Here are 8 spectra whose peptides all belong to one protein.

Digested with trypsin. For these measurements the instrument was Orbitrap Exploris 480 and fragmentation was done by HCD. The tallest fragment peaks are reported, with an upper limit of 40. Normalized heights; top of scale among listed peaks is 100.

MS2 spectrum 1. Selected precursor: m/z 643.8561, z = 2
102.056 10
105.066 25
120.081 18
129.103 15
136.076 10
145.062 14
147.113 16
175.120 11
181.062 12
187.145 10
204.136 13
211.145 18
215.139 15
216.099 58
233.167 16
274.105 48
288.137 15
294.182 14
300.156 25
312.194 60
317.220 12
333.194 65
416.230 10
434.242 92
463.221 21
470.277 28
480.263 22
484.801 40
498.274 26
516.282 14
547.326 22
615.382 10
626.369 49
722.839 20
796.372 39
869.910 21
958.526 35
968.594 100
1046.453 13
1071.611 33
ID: SQIDDLNALLGK, firm
Peak annotations:
mz,ion
129.103,y1-H2O
147.113,y1
204.136,y2
216.099,b2
317.220,y3
615.382,y6
958.526,y9
1071.611,y10

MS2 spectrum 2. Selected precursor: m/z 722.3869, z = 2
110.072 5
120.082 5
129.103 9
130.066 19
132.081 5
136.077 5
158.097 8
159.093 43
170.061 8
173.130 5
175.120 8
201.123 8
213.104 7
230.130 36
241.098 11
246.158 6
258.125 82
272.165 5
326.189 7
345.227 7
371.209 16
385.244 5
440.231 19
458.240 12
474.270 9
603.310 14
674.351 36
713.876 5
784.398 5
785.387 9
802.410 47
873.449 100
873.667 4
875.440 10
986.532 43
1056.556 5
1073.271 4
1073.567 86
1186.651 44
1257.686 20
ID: WALSLAQAEEVAR, firm
Peak annotations:
mz,ion
159.093,W immonium
173.130,internal-LS-CO
175.120,y1
201.123,internal-LS
230.130,a2
246.158,y2
258.125,b2
345.227,y3
371.209,b3
385.244,internal-ALSL
440.231,b4-H2O
458.240,b4
474.270,y4
603.310,y5
674.351,y6
713.876,precursor-NH3++
784.398,y7-H2O
785.387,y7-NH3
802.410,y7
873.449,y8
986.532,y9
1073.567,y10
1186.651,y11
1257.686,y12

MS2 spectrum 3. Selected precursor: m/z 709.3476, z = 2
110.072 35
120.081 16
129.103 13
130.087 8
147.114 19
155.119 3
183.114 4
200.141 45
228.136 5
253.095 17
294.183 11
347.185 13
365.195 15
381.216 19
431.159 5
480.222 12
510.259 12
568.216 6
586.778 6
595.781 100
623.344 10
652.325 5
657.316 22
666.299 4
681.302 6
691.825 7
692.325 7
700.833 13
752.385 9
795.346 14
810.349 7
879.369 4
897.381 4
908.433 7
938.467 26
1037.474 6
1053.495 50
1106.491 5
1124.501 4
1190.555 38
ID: NIHDWEIESFK, firm
Peak annotations:
mz,ion
110.072,H immonium
120.081,F immonium
129.103,y1-H2O
130.087,y1-NH3
147.114,y1
200.141,a2
228.136,b2
253.095,internal-HD
294.183,y2
347.185,b3-H2O
365.195,b3
381.216,y3
431.159,internal-DWE
480.222,b4
510.259,y4
568.216,internal-HDWE
586.778,y9-H2O++
595.781,y9++
623.344,y5
652.325,y10++
666.299,b5
700.833,precursor-NH3++
752.385,y6
795.346,b6
908.433,b7
938.467,y7
1037.474,b8
1053.495,y8
1106.491,b9-H2O
1124.501,b9
1190.555,y9

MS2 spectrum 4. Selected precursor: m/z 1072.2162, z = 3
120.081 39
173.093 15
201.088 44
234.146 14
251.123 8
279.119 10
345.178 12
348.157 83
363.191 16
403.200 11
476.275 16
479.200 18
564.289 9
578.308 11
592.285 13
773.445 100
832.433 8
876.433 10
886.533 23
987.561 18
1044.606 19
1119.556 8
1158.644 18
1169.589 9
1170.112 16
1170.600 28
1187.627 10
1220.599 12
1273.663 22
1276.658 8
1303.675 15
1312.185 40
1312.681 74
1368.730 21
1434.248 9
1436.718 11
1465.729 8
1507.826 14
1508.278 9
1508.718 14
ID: AEFMLGNIGVHPQALEAYDNGTLPSLIESK, firm
Peak annotations:
mz,ion
120.081,F immonium
173.093,a2
201.088,b2
234.146,y2
251.123,internal-FM-CO
279.119,internal-FM
345.178,y3-H2O
348.157,b3
363.191,y3
476.275,y4
479.200,b4
564.289,a5
592.285,b5
773.445,y7
876.433,b8
886.533,y8
1044.606,y10
1158.644,y11
1169.589,b11
1170.112,y22++
1273.663,y12
1303.675,y25-NH3++
1312.185,y25++
1312.681,y25++ iso1
1368.730,y26++
1434.248,y27++
1436.718,y13
1465.729,b14

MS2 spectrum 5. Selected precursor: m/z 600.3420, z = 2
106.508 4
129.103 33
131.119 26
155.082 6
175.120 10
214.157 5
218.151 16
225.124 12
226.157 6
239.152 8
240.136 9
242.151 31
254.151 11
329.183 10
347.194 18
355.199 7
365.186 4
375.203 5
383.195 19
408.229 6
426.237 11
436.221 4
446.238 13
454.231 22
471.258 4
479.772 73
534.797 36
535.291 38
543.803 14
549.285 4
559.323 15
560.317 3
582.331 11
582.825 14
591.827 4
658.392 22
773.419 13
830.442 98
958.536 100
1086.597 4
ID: IQKGDVLAAER, firm
Peak annotations:
mz,ion
175.120,y1
214.157,a2
225.124,b2-NH3
242.151,b2
375.203,y3
446.238,y4
471.258,y9-NH3++
479.772,y9++
534.797,y10-H2O++
535.291,y10-NH3++
543.803,y10++
559.323,y5
591.827,precursor-NH3++
658.392,y6
773.419,y7
830.442,y8
958.536,y9
1086.597,y10

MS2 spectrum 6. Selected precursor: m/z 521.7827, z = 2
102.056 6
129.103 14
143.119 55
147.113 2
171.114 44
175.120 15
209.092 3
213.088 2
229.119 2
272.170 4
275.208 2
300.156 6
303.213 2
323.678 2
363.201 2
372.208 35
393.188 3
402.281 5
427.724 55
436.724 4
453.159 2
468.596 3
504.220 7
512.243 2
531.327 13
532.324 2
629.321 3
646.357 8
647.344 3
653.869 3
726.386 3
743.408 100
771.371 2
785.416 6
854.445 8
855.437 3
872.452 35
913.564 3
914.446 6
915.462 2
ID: AVEPDEVKR, firm
Peak annotations:
mz,ion
102.056,E immonium
143.119,a2
171.114,b2
175.120,y1
213.088,internal-PD
229.119,internal-VE
300.156,b3
303.213,y2
323.678,y5++
363.201,y6-H2O++
372.208,y6++
402.281,y3
427.724,y7-H2O++
436.724,y7++
512.243,b5
531.327,y4
629.321,y5-NH3
646.357,y5
726.386,y6-NH3
743.408,y6
854.445,y7-H2O
872.452,y7

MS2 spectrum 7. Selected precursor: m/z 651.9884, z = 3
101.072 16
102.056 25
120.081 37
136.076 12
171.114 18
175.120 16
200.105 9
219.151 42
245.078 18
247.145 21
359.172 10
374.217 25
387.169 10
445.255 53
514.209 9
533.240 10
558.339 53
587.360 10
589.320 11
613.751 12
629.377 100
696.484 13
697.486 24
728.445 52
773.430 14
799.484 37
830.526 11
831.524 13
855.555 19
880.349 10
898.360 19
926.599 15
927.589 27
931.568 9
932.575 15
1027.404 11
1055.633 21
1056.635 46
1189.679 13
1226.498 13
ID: QAGFESYDEQAVALAAQR, firm
Peak annotations:
mz,ion
101.072,a1
102.056,E immonium
120.081,F immonium
136.076,Y immonium
171.114,internal-AV
175.120,y1
200.105,b2
245.078,internal-DE
374.217,y3
387.169,b4-NH3
445.255,y4
533.240,b5
558.339,y5
629.377,y6
728.445,y7
799.484,y8
880.349,b8-H2O
898.360,b8
1027.404,b9
1226.498,b11

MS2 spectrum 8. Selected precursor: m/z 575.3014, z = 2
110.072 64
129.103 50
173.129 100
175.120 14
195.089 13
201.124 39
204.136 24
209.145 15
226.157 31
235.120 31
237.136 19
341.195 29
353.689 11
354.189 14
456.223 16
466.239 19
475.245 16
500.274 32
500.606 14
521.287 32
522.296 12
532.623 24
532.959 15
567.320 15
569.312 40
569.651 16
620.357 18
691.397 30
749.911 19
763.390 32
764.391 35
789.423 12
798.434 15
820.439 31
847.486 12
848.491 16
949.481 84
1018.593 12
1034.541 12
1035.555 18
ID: TVEEAVSMKR, firm
Peak annotations:
mz,ion
173.129,a2
175.120,y1
201.124,b2
466.239,y8-H2O++
475.245,y8++
521.287,y4
620.357,y5
691.397,y6
820.439,y7
949.481,y8

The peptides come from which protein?
Phosphoenolpyruvate synthase (C3Y92_12885, A0A4P6HLI7, Solidesulfovibrio carbinolicus).

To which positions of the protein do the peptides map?
WALSLAQAEEVAR (392-404), IQKGDVLAAER (497-507), AEFMLGNIGVHPQALEAYDNGTLPSLIESK (626-655), AVEPDEVKR (763-771), SQIDDLNALLGK (814-825), NIHDWEIESFK (900-910), TVEEAVSMKR (930-939), QAGFESYDEQAVALAAQR (1174-1191).

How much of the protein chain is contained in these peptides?
The coverage comes to 114 of 1195 residues, or 10%.